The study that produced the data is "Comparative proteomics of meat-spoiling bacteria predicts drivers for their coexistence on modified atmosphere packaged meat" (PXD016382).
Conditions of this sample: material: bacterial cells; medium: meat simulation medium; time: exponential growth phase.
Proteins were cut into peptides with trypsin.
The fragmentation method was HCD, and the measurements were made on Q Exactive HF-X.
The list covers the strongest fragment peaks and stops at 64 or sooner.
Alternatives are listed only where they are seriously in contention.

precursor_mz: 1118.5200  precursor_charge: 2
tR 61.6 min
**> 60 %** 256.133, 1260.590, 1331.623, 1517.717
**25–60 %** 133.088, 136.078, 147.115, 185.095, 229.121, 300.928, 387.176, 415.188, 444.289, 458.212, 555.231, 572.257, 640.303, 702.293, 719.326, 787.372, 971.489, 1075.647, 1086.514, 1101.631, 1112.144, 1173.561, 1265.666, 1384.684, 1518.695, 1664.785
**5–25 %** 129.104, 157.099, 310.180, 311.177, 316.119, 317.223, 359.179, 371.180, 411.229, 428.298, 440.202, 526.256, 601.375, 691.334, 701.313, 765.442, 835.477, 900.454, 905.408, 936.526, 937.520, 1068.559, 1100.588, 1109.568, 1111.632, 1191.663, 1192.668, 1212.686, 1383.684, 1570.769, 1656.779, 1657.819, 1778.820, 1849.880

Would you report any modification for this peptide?
No modification to report.

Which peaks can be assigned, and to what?
- y1, 147.12
- y2, 310.18
- y3, 411.23
- y4, 526.26
- y5, 640.30
- y6, 787.37
- y7, 900.45
- y8, 971.49
- y9, 1086.51
- y10, 1173.56
- y11, 1260.59
- y12, 1331.62
- y13, 1517.72
- y14, 1664.79
- y15, 1778.82
- y16, 1849.88
- b2, 185.10
- b3, 256.13
- b4, 387.18
- b5, 458.21
- b6, 572.26
- b7, 719.33
- b8, 905.41
- y1-H2O, 129.10
- b5-H2O, 440.20
- b6-NH3, 555.23
- b7-H2O, 701.31
- b7-NH3, 702.29
- a2, 157.10
- a4, 359.18
- a7, 691.33
- int(PAMA), 371.18
- immonium Y, 136.08

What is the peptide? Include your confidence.
SPAMANFWASSDALFNDTYK
P(correct): 0.99
Probably co-isolated: ADIDYSWDEAMTAYGNLGIK, 2+, precursor 1117.02. Ions: y3 317.22, b4 415.19, y6 601.38, y8 835.48, y9 936.53